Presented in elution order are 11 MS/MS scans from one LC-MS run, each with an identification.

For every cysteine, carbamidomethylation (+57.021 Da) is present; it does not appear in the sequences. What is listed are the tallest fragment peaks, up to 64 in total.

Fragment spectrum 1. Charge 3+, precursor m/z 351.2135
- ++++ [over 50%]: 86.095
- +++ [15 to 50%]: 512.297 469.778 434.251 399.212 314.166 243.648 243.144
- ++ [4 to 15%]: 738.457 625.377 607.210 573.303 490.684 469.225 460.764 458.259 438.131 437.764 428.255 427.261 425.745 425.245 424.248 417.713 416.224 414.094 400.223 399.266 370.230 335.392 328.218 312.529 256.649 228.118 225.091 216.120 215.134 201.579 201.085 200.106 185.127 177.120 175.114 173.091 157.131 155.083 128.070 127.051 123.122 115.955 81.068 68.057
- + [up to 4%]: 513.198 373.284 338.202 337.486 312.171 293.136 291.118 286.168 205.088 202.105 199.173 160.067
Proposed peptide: IAEILISHR
Match probability: 99%
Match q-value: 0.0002 | Measured neutral mass: 1050.619 Da
Ions assigned:
Imm-L/I	86.095
y8²⁺	469.778
y3	399.212
y4	512.297
b3	314.166
y7²⁺	434.251
b2	185.127
a2	157.131
y7-NH3²⁺	425.745
y3²⁺	200.106
y5	625.377
AE-CO internal	173.091
y7-H2O²⁺	425.245
b4	427.261
AE internal	201.085
y6	738.457
y1	175.114
y8-H2O²⁺	460.764
y4²⁺	256.649
y2	312.171

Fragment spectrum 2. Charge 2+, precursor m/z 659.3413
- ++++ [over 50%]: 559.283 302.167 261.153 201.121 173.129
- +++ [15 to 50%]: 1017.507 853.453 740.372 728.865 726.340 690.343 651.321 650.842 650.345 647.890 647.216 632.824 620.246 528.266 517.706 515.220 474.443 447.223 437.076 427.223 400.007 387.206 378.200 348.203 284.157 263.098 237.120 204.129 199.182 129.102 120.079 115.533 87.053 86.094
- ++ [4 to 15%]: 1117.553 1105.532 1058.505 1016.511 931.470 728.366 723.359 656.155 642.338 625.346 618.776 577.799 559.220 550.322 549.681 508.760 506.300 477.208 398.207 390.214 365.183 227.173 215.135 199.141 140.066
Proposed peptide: SLTYLDLNHNK
Match probability: 99%
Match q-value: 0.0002 | Measured neutral mass: 1316.668 Da
Ions assigned:
a2	173.129
y9²⁺	559.283
b2	201.121
y2	261.153
b3	302.167
y7²⁺	427.223
y6	740.372
LTY internal	378.200
y7	853.453
p-NH3²⁺	650.842
Imm-L/I	86.094
b3-H2O	284.157
y1-H2O	129.102
b4-H2O	447.223
p-H2O²⁺	650.345
y8 M+1	1017.507
y8	1016.511
y9	1117.553
y5	625.346
y3	398.207
y8²⁺	508.760
LT internal	215.135

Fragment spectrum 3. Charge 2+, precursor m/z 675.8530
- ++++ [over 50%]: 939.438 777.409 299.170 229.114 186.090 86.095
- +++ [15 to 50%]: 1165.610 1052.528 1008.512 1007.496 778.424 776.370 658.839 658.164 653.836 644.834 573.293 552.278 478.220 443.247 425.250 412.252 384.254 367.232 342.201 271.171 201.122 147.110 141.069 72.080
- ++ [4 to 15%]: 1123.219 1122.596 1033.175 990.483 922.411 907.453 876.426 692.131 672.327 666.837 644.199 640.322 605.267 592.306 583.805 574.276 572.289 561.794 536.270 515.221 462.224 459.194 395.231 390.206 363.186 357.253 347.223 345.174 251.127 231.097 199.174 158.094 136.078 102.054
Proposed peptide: ANLLYNAIDESK
Match probability: 99%
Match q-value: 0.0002 | Measured neutral mass: 1349.691 Da
Ions assigned:
y8	939.438
b2	186.090
b3	299.170
Imm-L/I	86.095
y1	147.110
y5-H2O	573.293
y7	776.370
b4	412.252
y10	1165.610
y9	1052.528
y4	478.220
y5-NH3	574.276
a2	158.094
b4-NH3	395.231
Imm-Y	136.078
y8-NH3	922.411
Imm-E	102.054
y11²⁺	640.322
y3-H2O	345.174
p-H2O²⁺	666.837
y3	363.186
b6-NH3	672.327

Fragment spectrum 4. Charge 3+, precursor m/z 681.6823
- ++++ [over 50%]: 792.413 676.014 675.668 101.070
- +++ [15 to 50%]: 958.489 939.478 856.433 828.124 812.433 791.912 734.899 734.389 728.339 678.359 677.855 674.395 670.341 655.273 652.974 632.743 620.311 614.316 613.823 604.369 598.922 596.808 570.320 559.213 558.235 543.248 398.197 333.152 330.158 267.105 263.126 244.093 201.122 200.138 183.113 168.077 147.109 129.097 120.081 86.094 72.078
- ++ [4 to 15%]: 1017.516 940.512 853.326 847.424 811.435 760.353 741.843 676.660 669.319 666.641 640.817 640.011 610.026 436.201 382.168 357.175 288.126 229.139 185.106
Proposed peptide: QGFQDLGASSLQSAHDLLR
Match probability: 90%
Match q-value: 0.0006 | Measured neutral mass: 2042.025 Da
Ions assigned:
p-NH3³⁺	676.014
p-H2O³⁺	675.668
a1	101.070
b5-NH3	559.213
y11²⁺	613.823
y15²⁺	791.912
b5-H2O	558.235
y13²⁺ M+1	678.359
y13²⁺	677.855
b3	333.152
Imm-L/I	86.094
Imm-F	120.081
y10²⁺	570.320
y14²⁺	734.389
b2-H2O	168.077
b7-H2O	728.339
y8	939.478
QDL internal	357.175
y16-NH3²⁺	847.424
y7	811.435
y12-NH3²⁺	640.817

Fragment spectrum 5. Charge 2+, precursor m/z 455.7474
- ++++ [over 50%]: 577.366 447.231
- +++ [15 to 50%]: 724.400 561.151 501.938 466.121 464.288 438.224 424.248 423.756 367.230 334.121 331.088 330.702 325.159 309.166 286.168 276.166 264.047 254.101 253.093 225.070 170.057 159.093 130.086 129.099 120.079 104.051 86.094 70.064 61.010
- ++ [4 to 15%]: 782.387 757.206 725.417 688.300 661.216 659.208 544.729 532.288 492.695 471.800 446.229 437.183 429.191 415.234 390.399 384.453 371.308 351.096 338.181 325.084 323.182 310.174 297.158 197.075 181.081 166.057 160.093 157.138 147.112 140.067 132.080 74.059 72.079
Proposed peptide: WM(ox)LGLFK
Match probability: 98%
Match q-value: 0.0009 | Measured neutral mass: 909.480 Da
Ions assigned:
p-NH3²⁺	447.231
y5	577.366
b2	334.121
Imm-W	159.093
Imm-F	120.079
Imm-M	104.051
Imm-L/I	86.094
y4	464.288
y6	724.400
y1-NH3	130.086
b3-H2O	429.191
y1	147.112

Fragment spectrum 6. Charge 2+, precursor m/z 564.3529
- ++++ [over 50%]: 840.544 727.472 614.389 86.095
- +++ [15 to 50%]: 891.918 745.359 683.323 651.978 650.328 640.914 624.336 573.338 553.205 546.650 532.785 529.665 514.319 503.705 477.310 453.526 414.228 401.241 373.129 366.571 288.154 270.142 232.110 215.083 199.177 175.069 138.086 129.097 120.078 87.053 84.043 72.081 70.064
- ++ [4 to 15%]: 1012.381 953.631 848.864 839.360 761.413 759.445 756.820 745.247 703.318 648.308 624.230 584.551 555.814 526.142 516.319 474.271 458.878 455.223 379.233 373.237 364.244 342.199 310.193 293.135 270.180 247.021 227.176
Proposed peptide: SSIILPLSGLK
Match probability: 90%
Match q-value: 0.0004 | Measured neutral mass: 1126.691 Da
Ions assigned:
Imm-L/I	86.095
y6	614.389
y8	840.544
y7	727.472
b4	401.241
b5	514.319
b2	175.069
b3-H2O	270.142
b3	288.154
Imm-P	70.064
y9	953.631
y7²⁺	364.244

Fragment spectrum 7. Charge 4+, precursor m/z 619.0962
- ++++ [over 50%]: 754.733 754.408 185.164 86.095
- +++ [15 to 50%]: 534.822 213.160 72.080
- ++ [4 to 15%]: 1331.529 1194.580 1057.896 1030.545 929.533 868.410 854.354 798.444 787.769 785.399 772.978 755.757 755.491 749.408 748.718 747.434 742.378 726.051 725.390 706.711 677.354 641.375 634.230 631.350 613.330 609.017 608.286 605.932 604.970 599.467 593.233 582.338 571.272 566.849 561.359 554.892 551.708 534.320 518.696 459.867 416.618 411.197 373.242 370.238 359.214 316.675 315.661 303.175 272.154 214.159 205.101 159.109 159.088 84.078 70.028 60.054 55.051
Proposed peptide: LVSGGSDNHLVLVDLRPLGIDGAR
Match probability: 90%
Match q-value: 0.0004 | Measured neutral mass: 2472.356 Da
Ions assigned:
Imm-L/I	86.095
a2	185.164
y22³⁺	754.408
b2	213.160
Imm-V	72.080
y10²⁺	534.320
y12²⁺	641.375
y21³⁺	725.390
y14²⁺	747.434
y3	303.175
y17²⁺	929.533
y6-NH3	571.272
y8	798.444

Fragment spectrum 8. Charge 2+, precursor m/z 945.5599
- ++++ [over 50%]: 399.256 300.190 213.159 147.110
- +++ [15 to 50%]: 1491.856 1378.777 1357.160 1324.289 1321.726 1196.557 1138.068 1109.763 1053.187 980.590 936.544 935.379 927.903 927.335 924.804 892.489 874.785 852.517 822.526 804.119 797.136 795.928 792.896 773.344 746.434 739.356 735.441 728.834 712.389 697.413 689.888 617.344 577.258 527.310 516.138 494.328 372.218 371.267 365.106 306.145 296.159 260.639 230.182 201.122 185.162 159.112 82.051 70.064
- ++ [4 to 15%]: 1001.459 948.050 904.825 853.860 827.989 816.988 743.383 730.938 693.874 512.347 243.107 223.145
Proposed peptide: SVLVLGGAGGVGTHIIQLAK
Match probability: 90%
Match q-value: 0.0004 | Measured neutral mass: 1889.105 Da
Ions assigned:
b3	300.190
y1	147.110
b4	399.256
y15²⁺	689.888
y18²⁺	852.517
y15	1378.777
b5-H2O	494.328
a2	159.112
y7	822.526
y9	980.590
y2-NH3	201.122
a4	371.267
y16	1491.856
y16²⁺	746.434
b8	697.413
p-H2O²⁺	936.544
b5	512.347
b18-H2O²⁺	827.989
GGAG internal	243.107

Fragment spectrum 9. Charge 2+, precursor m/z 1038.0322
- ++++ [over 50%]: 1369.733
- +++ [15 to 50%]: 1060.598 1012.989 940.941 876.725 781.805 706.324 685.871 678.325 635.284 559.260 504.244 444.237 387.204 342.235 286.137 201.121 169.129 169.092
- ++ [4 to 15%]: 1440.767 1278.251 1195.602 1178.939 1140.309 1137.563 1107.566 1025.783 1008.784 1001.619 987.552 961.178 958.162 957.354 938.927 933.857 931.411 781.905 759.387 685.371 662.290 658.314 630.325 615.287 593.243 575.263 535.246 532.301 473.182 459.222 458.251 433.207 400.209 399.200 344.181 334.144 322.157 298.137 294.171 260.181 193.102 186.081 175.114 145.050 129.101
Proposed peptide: FDGIAMAPPDPILGVSEAFK
Match probability: 90%
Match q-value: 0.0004 | Measured neutral mass: 2074.050 Da
Ions assigned:
y13	1369.733
b6	635.284
b7	706.324
y10	1060.598
b5	504.244
a7	678.325
DGI internal	286.137
IAMA internal	387.204
y14	1440.767
b4	433.207
y1-H2O	129.101
y13²⁺	685.371

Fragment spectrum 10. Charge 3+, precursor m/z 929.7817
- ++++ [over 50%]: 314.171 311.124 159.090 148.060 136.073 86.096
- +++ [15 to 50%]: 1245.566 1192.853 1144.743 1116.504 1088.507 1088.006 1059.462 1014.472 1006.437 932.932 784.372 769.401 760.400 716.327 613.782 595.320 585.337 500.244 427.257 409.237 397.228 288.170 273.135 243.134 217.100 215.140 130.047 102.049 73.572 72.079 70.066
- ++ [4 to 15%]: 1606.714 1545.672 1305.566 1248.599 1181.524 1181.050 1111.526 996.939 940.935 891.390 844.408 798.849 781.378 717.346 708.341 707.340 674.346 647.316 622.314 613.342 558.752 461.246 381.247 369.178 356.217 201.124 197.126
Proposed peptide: EIALWFPEGTVNWQSNAHPWIYE
Match probability: 90%
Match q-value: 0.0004 | Measured neutral mass: 2786.323 Da
Ions assigned:
y2	311.124
Imm-W	159.090
y1	148.060
Imm-Y	136.073
Imm-L/I	86.096
b3	314.171
b6	760.400
b4	427.257
a2	215.140
a5	585.337
Imm-V	72.079
b5-H2O	595.320
y18²⁺ M+1	1088.507
y9	1116.504
Imm-P	70.066
b2	243.134
y17²⁺	1014.472
y18²⁺	1088.006
y10-H2O²⁺	613.782
b4-H2O	409.237
b5	613.342
TV internal	201.124
y5	707.340
y19²⁺	1181.050
y6	844.408
y9²⁺	558.752

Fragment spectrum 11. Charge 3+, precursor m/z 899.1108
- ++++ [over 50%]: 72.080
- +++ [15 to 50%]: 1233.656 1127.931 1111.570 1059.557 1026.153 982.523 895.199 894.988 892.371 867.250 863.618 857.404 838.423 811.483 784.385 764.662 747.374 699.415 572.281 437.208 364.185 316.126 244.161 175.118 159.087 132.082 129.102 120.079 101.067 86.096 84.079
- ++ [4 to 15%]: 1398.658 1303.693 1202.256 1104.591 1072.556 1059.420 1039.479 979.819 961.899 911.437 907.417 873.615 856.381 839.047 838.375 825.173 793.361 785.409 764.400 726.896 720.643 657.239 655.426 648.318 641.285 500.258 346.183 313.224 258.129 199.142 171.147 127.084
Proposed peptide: VYTYNDKVDTQAWEVVFSIFDR
Match probability: 90%
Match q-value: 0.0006 | Measured neutral mass: 2694.311 Da
Ions assigned:
Imm-V	72.080
Imm-L/I	86.096
y1	175.118
Imm-K-NH3	84.079
y9	1111.570
y8	982.523
y6	784.385
y3	437.208
Imm-F	120.079
b3	364.185
b14²⁺	857.404
b12	1398.658
b3-H2O	346.183
b5	641.285

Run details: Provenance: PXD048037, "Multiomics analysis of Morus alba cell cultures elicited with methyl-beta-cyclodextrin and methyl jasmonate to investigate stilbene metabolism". Organism: Morus alba. Lyophilized cells washed, phenol protein extraction, methanol/ammonium acetate precipitation, trypsin digestion, C18 cleanup; Agilent 1290 UHPLC with AdvanceBio Peptide mapping column, 3-40% ACN gradient, 6550 iFunnel Q-TOF, Auto MS/MS top 20, label-free. The sample was digested using trypsin. Mass spectrometer 6550 iFunnel Q-TOF LC/MS, fragmentation CID.